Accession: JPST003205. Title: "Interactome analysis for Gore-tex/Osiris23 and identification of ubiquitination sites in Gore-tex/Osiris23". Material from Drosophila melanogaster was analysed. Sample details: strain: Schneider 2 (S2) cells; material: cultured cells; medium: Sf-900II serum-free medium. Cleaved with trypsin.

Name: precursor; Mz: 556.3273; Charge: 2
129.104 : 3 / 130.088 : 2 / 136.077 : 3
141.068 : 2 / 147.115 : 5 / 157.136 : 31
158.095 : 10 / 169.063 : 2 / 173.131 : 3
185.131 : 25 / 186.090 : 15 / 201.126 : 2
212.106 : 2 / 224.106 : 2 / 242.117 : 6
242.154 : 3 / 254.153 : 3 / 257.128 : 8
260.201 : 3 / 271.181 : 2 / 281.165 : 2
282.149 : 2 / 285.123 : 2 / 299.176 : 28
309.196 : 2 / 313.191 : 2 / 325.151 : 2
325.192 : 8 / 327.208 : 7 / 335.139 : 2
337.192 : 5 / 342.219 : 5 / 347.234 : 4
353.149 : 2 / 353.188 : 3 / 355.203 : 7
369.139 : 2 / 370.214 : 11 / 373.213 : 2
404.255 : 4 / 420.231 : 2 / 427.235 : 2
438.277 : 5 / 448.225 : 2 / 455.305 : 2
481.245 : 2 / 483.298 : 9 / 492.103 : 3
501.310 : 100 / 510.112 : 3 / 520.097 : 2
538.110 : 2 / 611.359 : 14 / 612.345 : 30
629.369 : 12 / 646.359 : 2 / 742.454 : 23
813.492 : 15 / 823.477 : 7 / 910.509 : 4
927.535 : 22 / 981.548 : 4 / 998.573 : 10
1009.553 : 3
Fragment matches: y1 +K = 147.115, y2 +I = 260.201, y3 +S = 347.234, y4 +G = 404.255, y5 +P = 501.310, y6 +Q = 629.369, y7 +L = 742.454, y8 +A = 813.492, y9 +N = 927.535, y10 +A = 998.573, b2 +LA = 185.131, b3 +N = 299.176, b4 +A = 370.214, b5 +L = 483.298, b6 +Q = 611.359, y1-H2O = 129.104, y1-NH3 = 130.088, y5-H2O++ = 242.154, y6-NH3 = 612.345, y9-NH3 = 910.509, y10-NH3 = 981.548, b3-H2O = 281.165, b3-NH3 = 282.149, b4-NH3 = 353.188, a2 = 157.136, a3 = 271.181, a4 = 342.219, a5 = 455.305, internal AN-CO = 158.095, internal SI-CO = 173.131, internal AN = 186.090, internal SI = 201.126, internal PGS-H2O = 224.106, internal PGS = 242.117, internal ANA = 257.128, internal ALQ = 313.191, internal PGSI = 355.203, internal NALQ = 427.235
Interpretation: LANALQPGSIK - almost certain, 99%
Modified residues: none
Chemical formula: C49H86N14O15
Intensity explained: 85%
Backbone bonds with an ion: 10 of 10
Precursor neutral mass: 1110.640 Da
Residues the ladder does not order: none